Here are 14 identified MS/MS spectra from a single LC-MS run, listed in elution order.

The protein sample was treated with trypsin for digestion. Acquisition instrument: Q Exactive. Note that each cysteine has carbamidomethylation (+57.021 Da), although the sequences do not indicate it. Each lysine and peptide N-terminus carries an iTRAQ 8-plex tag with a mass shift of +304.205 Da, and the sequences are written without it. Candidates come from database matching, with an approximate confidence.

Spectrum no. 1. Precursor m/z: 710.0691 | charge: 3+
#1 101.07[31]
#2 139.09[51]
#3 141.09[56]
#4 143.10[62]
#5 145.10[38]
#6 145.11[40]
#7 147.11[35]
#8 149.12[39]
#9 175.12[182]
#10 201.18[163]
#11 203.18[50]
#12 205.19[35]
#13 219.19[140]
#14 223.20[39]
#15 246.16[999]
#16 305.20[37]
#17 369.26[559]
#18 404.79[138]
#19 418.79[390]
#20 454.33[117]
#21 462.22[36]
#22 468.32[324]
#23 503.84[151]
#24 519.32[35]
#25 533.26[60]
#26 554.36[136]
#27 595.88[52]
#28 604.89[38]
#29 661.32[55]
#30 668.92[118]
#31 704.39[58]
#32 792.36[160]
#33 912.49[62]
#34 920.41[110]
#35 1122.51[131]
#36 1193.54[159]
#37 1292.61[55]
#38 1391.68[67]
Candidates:
  KVVATTQMQATDAR - 0.99
Chemical formula: C76[13C]14H158N26[15N]2O28S
Precursor mass error: -3.6 ppm
Explained intensity: 77%
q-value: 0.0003
Protein: Aminopeptidase (G8FZR0)
Precursor neutral mass: 2127.185 Da
Peak assignments:
- immonium Q, 101.07
- y1+, 175.12
- y2+, 246.16
- b1++, 369.26
- b2++, 418.79
- y4+, 462.22
- b3++, 468.32
- b4++, 503.84
- y5+, 533.26
- b5++, 554.36
- b6-H2O++, 595.88
- b6++, 604.89
- y6+, 661.32
- b7++, 668.92
- prec-NH3+++, 704.39
- y7+, 792.36
- y8+, 920.41
- y10+, 1122.51
- y11+, 1193.54
- y12+, 1292.61
- y13+, 1391.68

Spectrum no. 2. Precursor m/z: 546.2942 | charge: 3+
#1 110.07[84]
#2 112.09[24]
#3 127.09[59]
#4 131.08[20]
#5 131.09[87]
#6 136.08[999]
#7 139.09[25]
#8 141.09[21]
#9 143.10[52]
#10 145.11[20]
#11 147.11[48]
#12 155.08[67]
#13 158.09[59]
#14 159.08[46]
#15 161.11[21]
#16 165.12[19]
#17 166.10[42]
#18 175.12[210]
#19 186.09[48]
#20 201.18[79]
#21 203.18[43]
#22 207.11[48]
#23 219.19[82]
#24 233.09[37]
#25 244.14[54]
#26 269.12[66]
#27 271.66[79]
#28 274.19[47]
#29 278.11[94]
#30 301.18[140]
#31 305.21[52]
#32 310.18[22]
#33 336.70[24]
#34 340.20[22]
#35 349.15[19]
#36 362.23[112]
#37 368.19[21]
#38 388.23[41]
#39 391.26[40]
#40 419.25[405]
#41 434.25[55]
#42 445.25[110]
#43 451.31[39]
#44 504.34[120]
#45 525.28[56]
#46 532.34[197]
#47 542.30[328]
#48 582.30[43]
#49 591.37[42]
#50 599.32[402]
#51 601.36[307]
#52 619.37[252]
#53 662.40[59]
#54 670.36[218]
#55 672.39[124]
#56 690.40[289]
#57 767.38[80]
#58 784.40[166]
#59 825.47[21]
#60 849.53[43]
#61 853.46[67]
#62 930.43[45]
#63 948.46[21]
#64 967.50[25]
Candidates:
  GGISAYNAGPGNVR - 0.99
Chemical formula: C63[13C]7H113N22[15N]O22
Precursor mass error: -1.7 ppm
Explained intensity: 81%
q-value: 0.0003
Protein: Lysozyme g (lysg, B5AC75)
Precursor neutral mass: 1635.861 Da
Peak assignments:
- immonium R-NH3, 112.09
- int. GP-CO, 127.09
- int. SA-CO, 131.08
- immonium Y, 136.08
- int. GP, 155.08
- y1-NH3+, 158.09
- int. SA, 159.08
- y1+, 175.12
- int. NA, 186.09
- int. PGN, 269.12
- y5++, 271.66
- y2+, 274.19
- int. YN, 278.11
- int. AYN, 349.15
- b1+, 362.23
- int. PGNV, 368.19
- y3+, 388.23
- a2+, 391.26
- b2+, 419.25
- y4+, 445.25
- a3+, 504.34
- y5-NH3+, 525.28
- b3+, 532.34
- y5+, 542.30
- y6-NH3+, 582.30
- y6+, 599.32
- b4-H2O+, 601.36
- b4+, 619.37
- y7+, 670.36
- b5-H2O+, 672.39
- b5+, 690.40
- y8-NH3+, 767.38
- y8+, 784.40
- a6+, 825.47
- b6+, 853.46
- y9-NH3+, 930.43
- b7+, 967.50

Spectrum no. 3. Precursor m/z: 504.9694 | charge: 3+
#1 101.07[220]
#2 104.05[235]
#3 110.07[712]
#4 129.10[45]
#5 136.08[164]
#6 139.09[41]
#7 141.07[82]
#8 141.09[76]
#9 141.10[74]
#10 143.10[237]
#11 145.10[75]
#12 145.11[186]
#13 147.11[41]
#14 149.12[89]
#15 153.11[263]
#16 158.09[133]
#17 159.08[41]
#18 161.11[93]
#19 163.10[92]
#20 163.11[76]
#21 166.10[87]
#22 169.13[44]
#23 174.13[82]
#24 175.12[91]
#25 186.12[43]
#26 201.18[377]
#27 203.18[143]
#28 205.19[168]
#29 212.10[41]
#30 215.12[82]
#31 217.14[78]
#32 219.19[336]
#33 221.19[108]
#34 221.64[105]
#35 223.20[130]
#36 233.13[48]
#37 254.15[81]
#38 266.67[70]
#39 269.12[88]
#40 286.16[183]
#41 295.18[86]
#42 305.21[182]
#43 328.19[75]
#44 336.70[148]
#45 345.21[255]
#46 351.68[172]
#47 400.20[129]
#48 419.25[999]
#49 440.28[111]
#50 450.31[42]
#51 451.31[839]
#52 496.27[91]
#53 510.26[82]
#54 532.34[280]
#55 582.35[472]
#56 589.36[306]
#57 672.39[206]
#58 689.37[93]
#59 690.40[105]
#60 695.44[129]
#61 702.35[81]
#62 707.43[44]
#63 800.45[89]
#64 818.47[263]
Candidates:
  NLGTQLMK - 0.99
Chemical formula: C52[13C]14H117N17[15N]2O18S
Precursor mass error: -6.0 ppm
Explained intensity: 41%
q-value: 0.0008
Protein: Integrin beta (ITGB1, A0A344UYH3)
Precursor neutral mass: 1511.886 Da
Peak assignments:
- immonium Q, 101.07
- immonium M, 104.05
- tag ion, 305.21
- b1+, 419.25
- y1+, 451.31
- b2+, 532.34
- y2+, 582.35
- b3+, 589.36
- b4-H2O+, 672.39
- b4+, 690.40
- y3+, 695.44
- b5-H2O+, 800.45
- b5+, 818.47

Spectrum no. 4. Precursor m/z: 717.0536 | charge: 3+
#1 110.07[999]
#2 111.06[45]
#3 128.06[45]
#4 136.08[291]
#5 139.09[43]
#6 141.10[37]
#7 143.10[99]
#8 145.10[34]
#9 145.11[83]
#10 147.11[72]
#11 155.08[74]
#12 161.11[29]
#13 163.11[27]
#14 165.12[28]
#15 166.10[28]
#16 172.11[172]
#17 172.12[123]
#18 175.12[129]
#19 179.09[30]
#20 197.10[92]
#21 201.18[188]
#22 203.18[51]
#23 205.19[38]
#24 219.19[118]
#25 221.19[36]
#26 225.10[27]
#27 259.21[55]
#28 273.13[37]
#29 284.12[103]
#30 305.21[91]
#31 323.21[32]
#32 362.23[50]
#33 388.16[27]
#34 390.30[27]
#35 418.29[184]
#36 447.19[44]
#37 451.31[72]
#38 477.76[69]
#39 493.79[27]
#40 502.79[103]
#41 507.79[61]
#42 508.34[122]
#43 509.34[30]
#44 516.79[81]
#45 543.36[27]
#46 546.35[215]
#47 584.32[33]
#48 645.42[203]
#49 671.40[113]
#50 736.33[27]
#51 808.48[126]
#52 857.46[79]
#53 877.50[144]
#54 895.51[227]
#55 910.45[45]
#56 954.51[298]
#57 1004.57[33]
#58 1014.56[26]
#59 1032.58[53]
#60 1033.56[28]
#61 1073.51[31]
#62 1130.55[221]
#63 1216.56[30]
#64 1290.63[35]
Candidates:
  IQVYSHYPGEYGK - 0.99
Chemical formula: C86[13C]14H149N23[15N]2O27
Precursor mass error: -3.5 ppm
Explained intensity: 63%
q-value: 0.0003
Precursor neutral mass: 2148.139 Da
Peak assignments:
- immonium H, 110.07
- immonium Y, 136.08
- int. PG, 155.08
- int. SH-CO, 197.10
- int. SH, 225.10
- int. PGE, 284.12
- tag ion, 305.21
- int. YSH, 388.16
- a1+, 390.30
- b1+, 418.29
- int. YPGE, 447.19
- y1+, 451.31
- y6++, 477.76
- b6-H2O++, 507.79
- y2+, 508.34
- b6++, 516.79
- b2+, 546.35
- b3+, 645.42
- y3+, 671.40
- b4+, 808.48
- y5+, 857.46
- b5-H2O+, 877.50
- b5+, 895.51
- y6+, 954.51
- a6+, 1004.57
- b6-H2O+, 1014.56
- b6+, 1032.58

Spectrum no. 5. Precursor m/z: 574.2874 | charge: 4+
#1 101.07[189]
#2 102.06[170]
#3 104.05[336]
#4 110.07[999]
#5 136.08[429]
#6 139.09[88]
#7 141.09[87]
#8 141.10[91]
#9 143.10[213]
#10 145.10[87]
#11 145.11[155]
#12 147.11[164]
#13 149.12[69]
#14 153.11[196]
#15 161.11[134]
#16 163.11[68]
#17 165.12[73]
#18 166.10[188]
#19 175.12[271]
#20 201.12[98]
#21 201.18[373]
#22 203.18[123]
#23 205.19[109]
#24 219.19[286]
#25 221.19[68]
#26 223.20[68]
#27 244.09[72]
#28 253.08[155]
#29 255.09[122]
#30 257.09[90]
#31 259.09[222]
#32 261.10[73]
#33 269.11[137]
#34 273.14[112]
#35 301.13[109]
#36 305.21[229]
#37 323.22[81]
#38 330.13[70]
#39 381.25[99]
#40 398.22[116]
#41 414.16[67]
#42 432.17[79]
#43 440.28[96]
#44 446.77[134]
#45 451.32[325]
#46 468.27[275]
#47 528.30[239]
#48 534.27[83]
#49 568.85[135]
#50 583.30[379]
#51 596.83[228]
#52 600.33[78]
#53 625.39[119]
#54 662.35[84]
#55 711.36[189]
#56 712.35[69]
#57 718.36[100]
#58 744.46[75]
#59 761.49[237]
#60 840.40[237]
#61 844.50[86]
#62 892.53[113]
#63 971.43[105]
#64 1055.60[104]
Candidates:
  YDQEMMHYMPGKR - 0.99
Chemical formula: C86[13C]14H156N26[15N]2O27S3
Precursor mass error: -2.7 ppm
Explained intensity: 56%
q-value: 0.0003
Protein: High-mobility group box 3a (HMGB3a, V5IZG5)
Precursor neutral mass: 2293.120 Da
Peak assignments:
- immonium Q, 101.07
- immonium E, 102.06
- immonium M, 104.05
- immonium H, 110.07
- immonium Y, 136.08
- y1+, 175.12
- int. DQ, 244.09
- int. MH, 269.11
- int. HY-CO, 273.14
- int. HY, 301.13
- tag ion, 305.21
- y4++, 381.25
- y7+++, 398.22
- int. MHY, 432.17
- a1+, 440.28
- y5++, 446.77
- b1+, 468.27
- y6++, 528.30
- b2+, 583.30
- y7++, 596.83
- y8++, 662.35
- b3+, 711.36
- y4-NH3+, 744.46
- y4+, 761.49
- b4+, 840.40
- y5+, 892.53
- b5+, 971.43
- y6+, 1055.60

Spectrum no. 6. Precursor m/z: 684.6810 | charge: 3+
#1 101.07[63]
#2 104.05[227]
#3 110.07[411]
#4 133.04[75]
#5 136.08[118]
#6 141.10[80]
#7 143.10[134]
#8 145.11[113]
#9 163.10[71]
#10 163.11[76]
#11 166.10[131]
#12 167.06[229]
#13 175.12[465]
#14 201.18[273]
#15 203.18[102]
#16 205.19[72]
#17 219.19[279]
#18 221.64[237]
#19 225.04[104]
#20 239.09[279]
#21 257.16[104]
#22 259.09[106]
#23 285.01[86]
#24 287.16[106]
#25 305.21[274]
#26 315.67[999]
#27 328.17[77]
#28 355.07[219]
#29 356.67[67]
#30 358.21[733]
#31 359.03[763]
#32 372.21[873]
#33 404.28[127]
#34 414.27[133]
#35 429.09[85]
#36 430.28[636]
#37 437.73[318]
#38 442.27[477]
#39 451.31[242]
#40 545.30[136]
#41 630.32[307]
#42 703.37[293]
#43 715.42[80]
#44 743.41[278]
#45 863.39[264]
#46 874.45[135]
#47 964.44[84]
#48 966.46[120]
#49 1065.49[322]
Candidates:
  HMGLM(ox)LATCSADGIVR - 0.90
Chemical formula: C78[13C]7H146N25[15N]O26S3
Precursor mass error: -2.8 ppm
Explained intensity: 43%
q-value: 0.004
Precursor neutral mass: 2051.021 Da
Peak assignments:
- immonium M, 104.05
- immonium H, 110.07
- immonium C(cam), 133.04
- y1+, 175.12
- b1++, 221.64
- y2-NH3+, 257.16
- b2++, 287.16
- tag ion, 305.21
- b3++, 315.67
- b4++, 372.21
- a1+, 414.27
- b1+, 442.27
- a2+, 545.30
- b3+, 630.32
- a4+, 715.42
- b4+, 743.41

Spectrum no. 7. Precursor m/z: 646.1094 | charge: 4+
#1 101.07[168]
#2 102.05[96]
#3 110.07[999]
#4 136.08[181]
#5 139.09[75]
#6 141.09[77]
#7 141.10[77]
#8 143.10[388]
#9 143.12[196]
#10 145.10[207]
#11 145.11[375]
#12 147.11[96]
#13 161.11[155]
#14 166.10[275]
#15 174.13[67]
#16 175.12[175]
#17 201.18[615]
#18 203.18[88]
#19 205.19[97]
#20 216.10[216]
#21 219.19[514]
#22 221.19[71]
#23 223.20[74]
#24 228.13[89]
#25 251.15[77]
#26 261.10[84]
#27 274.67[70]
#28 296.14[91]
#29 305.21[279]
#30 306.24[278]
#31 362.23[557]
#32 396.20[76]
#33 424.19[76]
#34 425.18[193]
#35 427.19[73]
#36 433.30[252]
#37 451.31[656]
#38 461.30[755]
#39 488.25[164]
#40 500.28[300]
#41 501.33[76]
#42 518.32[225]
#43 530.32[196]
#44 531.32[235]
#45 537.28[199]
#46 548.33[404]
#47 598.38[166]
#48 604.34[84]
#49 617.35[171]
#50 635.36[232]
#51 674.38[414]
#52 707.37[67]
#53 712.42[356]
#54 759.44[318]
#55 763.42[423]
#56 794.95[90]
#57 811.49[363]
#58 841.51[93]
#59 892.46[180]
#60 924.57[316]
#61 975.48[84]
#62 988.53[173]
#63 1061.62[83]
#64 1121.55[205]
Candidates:
  GVSSQETAGIGASAHLVNFK - 0.99
Chemical formula: C99[13C]14H185N31[15N]2O35
Precursor mass error: -1.4 ppm
Explained intensity: 58%
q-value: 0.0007
Precursor neutral mass: 2580.408 Da
Peak assignments:
- immonium Q, 101.07
- immonium E, 102.05
- immonium H, 110.07
- int. SQ, 216.10
- int. GIG, 228.13
- int. HL, 251.15
- tag ion, 305.21
- b1+, 362.23
- a2+, 433.30
- y1+, 451.31
- b2+, 461.30
- b3-H2O+, 530.32
- y6++, 531.32
- b3+, 548.33
- y2+, 598.38
- b4-H2O+, 617.35
- b4+, 635.36
- y10++, 674.38
- y3+, 712.42
- y12++, 759.44
- b5+, 763.42
- y13++, 794.95
- y4+, 811.49
- b6+, 892.46
- y5+, 924.57
- b7-H2O+, 975.48
- y6+, 1061.62
- b9+, 1121.55

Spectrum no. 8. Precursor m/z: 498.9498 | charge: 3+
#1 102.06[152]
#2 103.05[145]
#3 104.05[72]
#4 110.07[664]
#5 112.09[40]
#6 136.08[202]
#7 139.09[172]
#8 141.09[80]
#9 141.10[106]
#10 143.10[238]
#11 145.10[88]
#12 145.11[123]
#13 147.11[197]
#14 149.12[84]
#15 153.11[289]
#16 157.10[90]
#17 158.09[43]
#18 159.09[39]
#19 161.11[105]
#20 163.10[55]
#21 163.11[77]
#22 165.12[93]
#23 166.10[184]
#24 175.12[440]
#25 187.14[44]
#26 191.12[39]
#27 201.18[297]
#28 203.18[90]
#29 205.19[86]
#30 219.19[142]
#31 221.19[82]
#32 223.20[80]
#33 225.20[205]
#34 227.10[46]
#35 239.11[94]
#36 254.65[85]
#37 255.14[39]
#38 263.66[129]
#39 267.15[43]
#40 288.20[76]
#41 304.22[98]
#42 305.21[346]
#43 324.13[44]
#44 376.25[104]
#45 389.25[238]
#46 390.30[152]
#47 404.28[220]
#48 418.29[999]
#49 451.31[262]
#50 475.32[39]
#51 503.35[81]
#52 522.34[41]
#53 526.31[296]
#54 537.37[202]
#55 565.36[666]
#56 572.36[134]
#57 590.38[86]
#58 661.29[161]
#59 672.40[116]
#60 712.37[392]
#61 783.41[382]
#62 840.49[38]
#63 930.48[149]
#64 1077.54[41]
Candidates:
  LFFAGEHTIR - 0.99
Chemical formula: C63[13C]7H107N18[15N]O17
Precursor mass error: -1.5 ppm
Explained intensity: 54%
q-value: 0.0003
Precursor neutral mass: 1493.828 Da
Peak assignments:
- immonium E, 102.06
- immonium H, 110.07
- immonium R-NH3, 112.09
- y1-NH3+, 158.09
- y1+, 175.12
- int. HT, 239.11
- y4-H2O++, 254.65
- y4-NH3++, 255.14
- y4++, 263.66
- y2+, 288.20
- tag ion, 305.21
- int. GEH, 324.13
- y3+, 389.25
- a1+, 390.30
- b1+, 418.29
- y4+, 526.31
- a2+, 537.37
- b2+, 565.36
- y6+, 712.37
- y7+, 783.41
- b5+, 840.49
- y8+, 930.48
- y9+, 1077.54

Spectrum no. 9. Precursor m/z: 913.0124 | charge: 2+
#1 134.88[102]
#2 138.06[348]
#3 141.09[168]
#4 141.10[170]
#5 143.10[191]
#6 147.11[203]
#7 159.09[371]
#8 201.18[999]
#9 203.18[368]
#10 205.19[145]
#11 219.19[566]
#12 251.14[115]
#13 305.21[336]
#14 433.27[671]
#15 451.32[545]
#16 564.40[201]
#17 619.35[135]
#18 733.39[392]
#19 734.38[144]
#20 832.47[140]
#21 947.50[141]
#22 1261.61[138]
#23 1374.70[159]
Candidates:
  QWNVNWEIK - 0.99
Chemical formula: C71[13C]14H129N21[15N]2O21
Precursor mass error: -2.3 ppm
Explained intensity: 46%
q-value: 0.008
Precursor neutral mass: 1824.010 Da
Peak assignments:
- immonium W, 159.09
- tag ion, 305.21
- b1+, 433.27
- y1+, 451.32
- y2+, 564.40
- b2+, 619.35
- b3+, 733.39
- b4+, 832.47
- b7+, 1261.61
- b8+, 1374.70

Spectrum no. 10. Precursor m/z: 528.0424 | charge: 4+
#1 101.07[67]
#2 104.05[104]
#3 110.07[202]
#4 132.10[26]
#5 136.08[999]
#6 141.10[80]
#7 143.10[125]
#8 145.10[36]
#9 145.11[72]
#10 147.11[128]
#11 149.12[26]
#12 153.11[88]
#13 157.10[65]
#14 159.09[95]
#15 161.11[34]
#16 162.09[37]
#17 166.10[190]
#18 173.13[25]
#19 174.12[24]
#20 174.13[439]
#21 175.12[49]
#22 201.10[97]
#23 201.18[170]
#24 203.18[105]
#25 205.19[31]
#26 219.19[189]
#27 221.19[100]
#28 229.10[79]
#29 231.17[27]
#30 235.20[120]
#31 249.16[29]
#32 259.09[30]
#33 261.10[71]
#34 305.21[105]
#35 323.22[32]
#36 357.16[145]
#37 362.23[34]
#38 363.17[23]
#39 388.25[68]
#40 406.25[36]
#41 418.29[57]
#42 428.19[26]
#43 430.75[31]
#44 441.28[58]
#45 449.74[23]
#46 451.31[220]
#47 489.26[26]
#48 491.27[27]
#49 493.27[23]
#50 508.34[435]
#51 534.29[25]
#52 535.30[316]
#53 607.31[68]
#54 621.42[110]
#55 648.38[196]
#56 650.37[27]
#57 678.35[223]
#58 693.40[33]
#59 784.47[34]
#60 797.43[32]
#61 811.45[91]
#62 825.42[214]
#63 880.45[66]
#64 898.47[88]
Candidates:
  TELYSPMQAYLGK - 0.99
Chemical formula: C82[13C]14H153N21[15N]2O27S
Precursor mass error: -1.5 ppm
Explained intensity: 44%
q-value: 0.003
Protein: Aminopeptidase (G8FZR0)
Precursor neutral mass: 2108.140 Da
Peak assignments:
- immonium Q, 101.07
- immonium M, 104.05
- immonium Y, 136.08
- tag ion, 305.21
- int. PMQ, 357.16
- b1+, 406.25
- int. PMQA, 428.19
- y1+, 451.31
- y2+, 508.34
- b2+, 535.30
- y3+, 621.42
- b3+, 648.38
- y4+, 784.47
- b4+, 811.45
- b5-H2O+, 880.45
- b5+, 898.47

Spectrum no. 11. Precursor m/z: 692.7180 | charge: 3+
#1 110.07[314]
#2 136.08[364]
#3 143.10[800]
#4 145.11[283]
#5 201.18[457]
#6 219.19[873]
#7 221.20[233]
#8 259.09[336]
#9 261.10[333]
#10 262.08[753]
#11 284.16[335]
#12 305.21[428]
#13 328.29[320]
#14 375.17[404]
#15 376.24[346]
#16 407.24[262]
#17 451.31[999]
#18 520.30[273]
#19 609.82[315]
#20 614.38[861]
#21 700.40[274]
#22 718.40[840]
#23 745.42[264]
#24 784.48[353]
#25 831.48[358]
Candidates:
  AGSPTLLNCLMYK - 0.99
Chemical formula: C78[13C]14H154N22[15N]2O25S2
Precursor mass error: -2.3 ppm
Explained intensity: 42%
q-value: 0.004
Protein: Dolichyl-diphosphooligosaccharide--protein glycosyltransferase subunit STT3B (SIMP, Q6T3V0)
Precursor neutral mass: 2075.132 Da
Peak assignments:
- immonium Y, 136.08
- tag ion, 305.21
- b1+, 376.24
- y1+, 451.31
- b3+, 520.30
- y2+, 614.38
- b5+, 718.40
- y3+, 745.42
- b6+, 831.48

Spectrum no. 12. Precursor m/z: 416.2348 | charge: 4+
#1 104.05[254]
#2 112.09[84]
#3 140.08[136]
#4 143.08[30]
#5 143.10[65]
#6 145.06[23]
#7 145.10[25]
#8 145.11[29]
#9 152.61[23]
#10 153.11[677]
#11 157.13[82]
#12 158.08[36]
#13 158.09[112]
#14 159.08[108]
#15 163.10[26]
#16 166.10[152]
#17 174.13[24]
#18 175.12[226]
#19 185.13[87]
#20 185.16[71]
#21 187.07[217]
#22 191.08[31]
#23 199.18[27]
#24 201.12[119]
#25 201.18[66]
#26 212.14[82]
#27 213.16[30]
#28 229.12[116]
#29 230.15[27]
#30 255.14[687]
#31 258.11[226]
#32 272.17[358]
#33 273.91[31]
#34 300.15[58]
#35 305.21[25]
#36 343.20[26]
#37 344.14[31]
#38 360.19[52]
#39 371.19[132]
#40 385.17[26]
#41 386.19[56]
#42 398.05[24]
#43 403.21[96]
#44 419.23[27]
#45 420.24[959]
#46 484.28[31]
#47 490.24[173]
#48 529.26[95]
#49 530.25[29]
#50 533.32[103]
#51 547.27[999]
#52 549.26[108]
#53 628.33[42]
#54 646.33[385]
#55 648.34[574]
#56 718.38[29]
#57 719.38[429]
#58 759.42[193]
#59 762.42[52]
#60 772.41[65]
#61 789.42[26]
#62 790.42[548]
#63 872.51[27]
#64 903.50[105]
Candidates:
  DLDAAILVGSMPR - 0.99
Chemical formula: C65[13C]7H124N19[15N]O22S
Precursor mass error: -1.4 ppm
Explained intensity: 81%
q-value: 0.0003
Protein: Malate dehydrogenase (MDH, B2LRS9)
Precursor neutral mass: 1660.910 Da
Peak assignments:
- immonium M, 104.05
- immonium R-NH3, 112.09
- int. AA, 143.08
- int. GS, 145.06
- int. AI-CO, 157.13
- y1-NH3+, 158.09
- int. DA-CO, 159.08
- y1+, 175.12
- int. AI, 185.13
- int. LV-CO, 185.16
- int. DA, 187.07
- int. LD-CO, 201.12
- int. LV, 213.16
- int. LD, 229.12
- y2-NH3+, 255.14
- int. DAA, 258.11
- y2+, 272.17
- int. LDA, 300.15
- int. LDAA, 371.19
- y3-NH3+, 386.19
- y3+, 403.21
- b1+, 420.24
- y4+, 490.24
- y5-H2O+, 529.26
- b2+, 533.32
- y5+, 547.27
- y6-H2O+, 628.33
- y6+, 646.33
- b3+, 648.34
- b4+, 719.38
- y7+, 759.42
- a5+, 762.42
- b5-H2O+, 772.41
- b5+, 790.42
- y8+, 872.51
- b6+, 903.50

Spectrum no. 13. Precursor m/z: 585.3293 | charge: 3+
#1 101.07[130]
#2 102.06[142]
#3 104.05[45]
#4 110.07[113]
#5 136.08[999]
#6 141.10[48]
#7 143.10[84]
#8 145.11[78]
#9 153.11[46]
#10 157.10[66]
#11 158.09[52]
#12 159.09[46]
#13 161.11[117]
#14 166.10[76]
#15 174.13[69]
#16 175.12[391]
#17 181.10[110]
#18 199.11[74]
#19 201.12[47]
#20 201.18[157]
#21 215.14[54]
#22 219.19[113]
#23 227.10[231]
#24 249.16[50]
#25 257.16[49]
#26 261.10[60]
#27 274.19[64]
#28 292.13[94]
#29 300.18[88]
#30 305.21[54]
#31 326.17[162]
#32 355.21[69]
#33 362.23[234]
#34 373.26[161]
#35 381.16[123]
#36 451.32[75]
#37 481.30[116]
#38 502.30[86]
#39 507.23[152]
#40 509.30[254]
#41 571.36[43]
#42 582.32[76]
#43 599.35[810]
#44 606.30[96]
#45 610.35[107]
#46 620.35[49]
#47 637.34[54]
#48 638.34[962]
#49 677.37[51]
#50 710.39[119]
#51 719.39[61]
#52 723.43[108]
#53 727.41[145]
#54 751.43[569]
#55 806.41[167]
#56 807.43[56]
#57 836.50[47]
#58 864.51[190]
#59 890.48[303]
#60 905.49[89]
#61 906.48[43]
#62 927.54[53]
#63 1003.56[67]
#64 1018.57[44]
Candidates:
  GFELLYQPEVVR - 0.99
Chemical formula: C75[13C]7H128N19[15N]O22
Precursor mass error: -3.2 ppm
Explained intensity: 72%
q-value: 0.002
Precursor neutral mass: 1752.966 Da
Peak assignments:
- immonium Q, 101.07
- immonium E, 102.06
- immonium Y, 136.08
- y1-NH3+, 158.09
- y1+, 175.12
- int. PE-CO, 199.11
- int. PE, 227.10
- y2-NH3+, 257.16
- y2+, 274.19
- int. YQ, 292.13
- y5++, 300.18
- int. PEV, 326.17
- y6-H2O++, 355.21
- b1+, 362.23
- y3+, 373.26
- a2+, 481.30
- y4+, 502.30
- b2+, 509.30
- y5-NH3+, 582.32
- y5+, 599.35
- a3+, 610.35
- b3+, 638.34
- y6-NH3+, 710.39
- a4+, 723.43
- y6+, 727.41
- b4+, 751.43
- b5+, 864.51
- y7+, 890.48
- y8+, 1003.56

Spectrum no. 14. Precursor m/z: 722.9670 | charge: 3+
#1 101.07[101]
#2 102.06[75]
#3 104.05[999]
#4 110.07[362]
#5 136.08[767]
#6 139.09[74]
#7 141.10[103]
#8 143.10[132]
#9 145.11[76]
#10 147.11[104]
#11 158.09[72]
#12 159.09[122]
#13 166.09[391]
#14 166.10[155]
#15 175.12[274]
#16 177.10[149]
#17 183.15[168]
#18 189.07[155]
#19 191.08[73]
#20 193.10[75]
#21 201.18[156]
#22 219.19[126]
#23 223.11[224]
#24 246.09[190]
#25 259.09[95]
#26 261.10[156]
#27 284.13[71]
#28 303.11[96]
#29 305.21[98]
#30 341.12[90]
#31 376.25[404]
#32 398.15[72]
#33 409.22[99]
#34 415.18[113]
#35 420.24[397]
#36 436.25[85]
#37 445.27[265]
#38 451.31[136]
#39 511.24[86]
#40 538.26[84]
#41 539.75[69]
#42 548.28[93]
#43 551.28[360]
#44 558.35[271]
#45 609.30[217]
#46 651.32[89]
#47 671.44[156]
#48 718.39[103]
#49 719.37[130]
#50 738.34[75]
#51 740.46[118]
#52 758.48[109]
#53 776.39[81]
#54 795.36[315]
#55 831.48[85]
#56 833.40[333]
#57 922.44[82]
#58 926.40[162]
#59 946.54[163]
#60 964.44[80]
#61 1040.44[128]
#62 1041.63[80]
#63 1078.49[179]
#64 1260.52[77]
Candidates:
  DMPAGGMGGMGGMGGMGGMGF - 0.90
Chemical formula: C80[13C]7H139N24[15N]O27S6
Precursor mass error: -0.5 ppm
Explained intensity: 32%
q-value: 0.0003
Protein: 60 kDa heat shock protein, mitochondrial (hsp60, E7D7N6)
Precursor neutral mass: 2165.879 Da
Peak assignments:
- immonium M, 104.05
- y1+, 166.09
- y2+, 223.11
- int. GGM, 246.09
- int. GGMG, 303.11
- tag ion, 305.21
- b1+, 420.24
- b2+, 551.28
- b4+, 719.37
- b5+, 776.39
- b6+, 833.40
- b7+, 964.44
- b9+, 1078.49